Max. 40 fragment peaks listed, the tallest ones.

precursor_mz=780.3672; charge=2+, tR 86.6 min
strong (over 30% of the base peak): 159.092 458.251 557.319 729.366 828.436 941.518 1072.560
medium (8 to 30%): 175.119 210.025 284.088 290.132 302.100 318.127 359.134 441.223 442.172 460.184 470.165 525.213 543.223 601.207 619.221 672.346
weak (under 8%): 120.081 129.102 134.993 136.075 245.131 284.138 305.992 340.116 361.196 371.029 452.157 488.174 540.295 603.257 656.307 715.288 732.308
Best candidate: EGDWMLVGDVPWR, probability 99%
Error: -2.6 ppm; Intensity explained: 88%; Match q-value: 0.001; Neutral mass: 1558.720 Da; Order taken from the database: E1-D3
Fragment annotation: 175.119: y1 +R; 361.196: y2 +W; 458.251: y3 +P; 557.319: y4 +V; 672.346: y5 +D; 729.366: y6 +G; 828.436: y7 +V; 941.518: y8 +L; 1072.560: y9 +M; 302.100: b3 +EGD; 488.174: b4 +W; 619.221: b5 +M; 732.308: b6 +L; 441.223: y3-NH3; 540.295: y4-NH3; 284.088: b3-H2O; 470.165: b4-H2O; 601.207: b5-H2O; 460.184: a4; 245.131: internal ML; 284.138: internal PW; 290.132: internal WM-CO; 318.127: internal WM; 359.134: internal GDW; 159.092: immonium W

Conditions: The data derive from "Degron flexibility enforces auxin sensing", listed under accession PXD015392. This sample is of Arabidopsis thaliana origin. In vitro ubiquitylation reactions stopped with urea, reduced and alkylated (or not), trypsin digested, desalted; C18 nano-LC 120 min gradient on Q Exactive Plus, Top10 DDA HCD; GG/LRGG remnant search. Proteins were digested with trypsin. The mass spectrometer was Q Exactive Plus.